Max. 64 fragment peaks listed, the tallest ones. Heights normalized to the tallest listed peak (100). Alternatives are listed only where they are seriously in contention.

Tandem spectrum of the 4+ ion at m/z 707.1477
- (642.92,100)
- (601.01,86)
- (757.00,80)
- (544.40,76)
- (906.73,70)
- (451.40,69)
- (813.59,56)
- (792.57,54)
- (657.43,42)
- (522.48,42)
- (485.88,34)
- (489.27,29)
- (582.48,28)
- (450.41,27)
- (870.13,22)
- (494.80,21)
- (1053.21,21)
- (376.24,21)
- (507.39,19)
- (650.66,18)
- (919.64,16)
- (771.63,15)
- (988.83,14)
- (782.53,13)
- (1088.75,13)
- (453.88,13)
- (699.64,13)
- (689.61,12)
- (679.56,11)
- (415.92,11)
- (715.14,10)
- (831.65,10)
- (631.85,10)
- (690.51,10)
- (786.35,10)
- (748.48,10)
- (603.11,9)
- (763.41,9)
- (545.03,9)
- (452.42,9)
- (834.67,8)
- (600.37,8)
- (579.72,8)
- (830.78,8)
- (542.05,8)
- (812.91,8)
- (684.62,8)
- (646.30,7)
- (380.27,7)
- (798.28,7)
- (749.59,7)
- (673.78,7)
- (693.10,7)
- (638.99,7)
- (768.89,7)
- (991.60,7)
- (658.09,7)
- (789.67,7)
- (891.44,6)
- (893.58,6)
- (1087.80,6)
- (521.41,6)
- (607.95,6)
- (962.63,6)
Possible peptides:
1. [+304.2071]-LVGQGASAVLLDLPNSGGEAQAK[+304.2071], carrying a sodium ion in place of a proton (+21.982 Da) at an undetermined site - 40%
2. none of these - 60%
Neutral mass: 2824.562 Da
Assignments:
mz,ion
451.40,y1
522.48,y2
650.66,y3
757.00,y12++
813.59,y13++
870.13,y14++
919.64,y15++
830.78,b6
1087.80,b9
657.43,b11++
782.53,b13++
1053.21,b19++
1088.75,b20++
684.62,b4-H2O
988.83,b18++ or b8
452.42,y1 iso1

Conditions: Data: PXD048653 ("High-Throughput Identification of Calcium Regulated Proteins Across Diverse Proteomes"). Sample from Homo sapiens. Digest: trypsin. The fragmentation method was CID, and the measurements were made on Orbitrap Eclipse. Expect fragment mass errors of up to 0.5 m/z.